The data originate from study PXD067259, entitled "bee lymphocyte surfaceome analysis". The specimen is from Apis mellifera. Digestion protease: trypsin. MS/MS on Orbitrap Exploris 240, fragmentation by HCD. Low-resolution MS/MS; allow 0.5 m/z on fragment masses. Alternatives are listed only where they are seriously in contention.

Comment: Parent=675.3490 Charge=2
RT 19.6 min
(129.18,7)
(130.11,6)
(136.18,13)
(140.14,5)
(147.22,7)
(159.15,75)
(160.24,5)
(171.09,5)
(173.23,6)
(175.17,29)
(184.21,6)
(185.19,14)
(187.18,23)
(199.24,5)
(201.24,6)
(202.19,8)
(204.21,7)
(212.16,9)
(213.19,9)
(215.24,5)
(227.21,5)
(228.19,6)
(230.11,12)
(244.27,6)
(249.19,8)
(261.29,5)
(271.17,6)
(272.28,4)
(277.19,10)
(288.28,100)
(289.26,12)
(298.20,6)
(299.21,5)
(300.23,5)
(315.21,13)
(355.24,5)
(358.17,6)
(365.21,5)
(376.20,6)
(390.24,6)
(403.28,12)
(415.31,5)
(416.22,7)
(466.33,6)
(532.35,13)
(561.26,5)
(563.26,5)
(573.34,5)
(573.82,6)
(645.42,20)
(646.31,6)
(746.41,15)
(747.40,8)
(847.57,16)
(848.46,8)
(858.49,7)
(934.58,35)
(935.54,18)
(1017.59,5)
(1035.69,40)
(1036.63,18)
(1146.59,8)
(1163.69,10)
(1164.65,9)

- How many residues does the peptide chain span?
  It has 12 residues.

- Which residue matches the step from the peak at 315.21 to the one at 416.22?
  The step is 101.01; threonine (T) has residue mass 101.05 and matches it.

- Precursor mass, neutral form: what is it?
  1348.683 Da; that is (m/z − 1.00728) times 2.

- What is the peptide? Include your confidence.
  SVQTSTTLEDIR [almost certain, 99%]

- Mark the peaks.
  288.28 [y2+], 159.15 [a2+], 1035.69 [y9+], 934.58 [y8+], 175.17 [y1+], 187.18 [b2+], 645.42 [y5+], 935.54 [y8+ isotope], 1036.63 [y9+ isotope], 847.57 [y7+], 746.41 [y6+], 532.35 [y4+], 315.21 [b3+], 403.28 [y3+], 1163.69 [y10+], 1164.65 [y10+ isotope], 747.40 [y6+ isotope], 1146.59 [y10-NH3+], 848.46 [y7+ isotope], 416.22 [b4+], 298.20 [b3-NH3+], 271.17 [y2-NH3+], 646.31 [y5+ isotope], 1017.59 [y9-H2O+]

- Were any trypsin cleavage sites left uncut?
  None were missed.

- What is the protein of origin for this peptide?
  oligopeptidase A (412154, A0A7M7TFB1), residues 301 to 312.